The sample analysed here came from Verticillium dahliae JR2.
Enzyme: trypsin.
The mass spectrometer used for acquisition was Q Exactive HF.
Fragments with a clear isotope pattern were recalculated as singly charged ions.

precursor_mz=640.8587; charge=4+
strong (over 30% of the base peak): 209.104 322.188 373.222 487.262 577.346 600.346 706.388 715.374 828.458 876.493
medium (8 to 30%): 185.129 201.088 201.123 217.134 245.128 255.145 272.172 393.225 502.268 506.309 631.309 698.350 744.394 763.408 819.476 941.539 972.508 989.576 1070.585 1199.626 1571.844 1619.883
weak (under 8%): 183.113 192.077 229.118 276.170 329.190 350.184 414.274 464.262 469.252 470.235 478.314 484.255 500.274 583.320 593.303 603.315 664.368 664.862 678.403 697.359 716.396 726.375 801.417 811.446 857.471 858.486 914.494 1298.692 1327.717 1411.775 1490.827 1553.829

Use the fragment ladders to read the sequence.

The neutral mass of the precursor (m/z 640.8587, 4+) is 2559.406 Da.

y ions read from the C-terminal end; the starting point is water plus a proton (19.018):
y2 272.172: +253.154 = a gap, perhaps P + R
y3 373.222: +101.050 = T
y4 487.262: +114.040 = N
y5 600.346: +113.084 = L/I
y6 715.374: +115.028 = D
y7 828.458: +113.084 = L/I
y8 941.539: +113.081 = L/I
y9 1070.585: +129.046 = E
y10 1199.626: +129.041 = E
y11 1327.717: +128.091 = K
y13 1571.844: +244.127 = a gap, perhaps F + P, or L/I + M
Delta (MH+ - last y): 988.57 = residues not identified by this step

The b-ion series, read from the N-terminus, with a start of 1.007 (one proton):
b2 209.104: +208.097 = a gap, perhaps A + H
b3 322.188: +113.084 = L/I
b4 393.225: +71.037 = A
b5 506.309: +113.084 = L/I
b6 577.346: +71.037 = A
b7 706.388: +129.042 = E
b8 819.476: +113.088 = L/I
b9 876.493: +57.017 = G
b10 989.576: +113.083 = L/I
b(n) 1490.827: +501.251 = residues not identified by this step
b(n) 1619.883: +129.056 = E

Partial sequence: <gap 208.097>LALAELGL<gap 244.127>KEELLDLNT<gap 253.154>. Any L could be I.

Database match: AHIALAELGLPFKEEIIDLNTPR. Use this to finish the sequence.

The gap of 208.097 is AH, calculated 208.096.
The gap of 244.127 is PF, calculated 244.121.
The gap of 253.154 is PR, calculated 253.154.
Whole peptide: calculated 2559.406 Da, measured 2559.406.

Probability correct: 99%
Fragment matches: 185.129: internal-IA, 201.088: internal-AE, 201.123: internal-ID-CO, 209.104: b2, 217.134: internal-PF-CO, 229.118: internal-ID, 245.128: internal-PF, 255.145: y2-NH3, 272.172: y2, 276.170: internal-FK, 322.188: b3, 373.222: y3, 393.225: b4, 469.252: y4-H2O, 470.235: y4-NH3, 478.314: a5, 487.262: y4, 500.274: internal-KEEI, 502.268: internal-PFKE, 506.309: b5, 577.346: b6, 583.320: y5-NH3, 600.346: y5, 631.309: internal-PFKEE, 664.368: y11 2+, 697.359: y6-H2O, 698.350: y6-NH3, 706.388: b7, 715.374: y6, 744.394: internal-PFKEEI, 819.476: b8, 828.458: y7, 858.486: b9-H2O, 876.493: b9, 941.539: y8, 989.576: b10, 1070.585: y9, 1199.626: y10, 1327.717: y11, 1490.827: b14, 1553.829: y13-H2O, 1571.844: y13, 1619.883: b15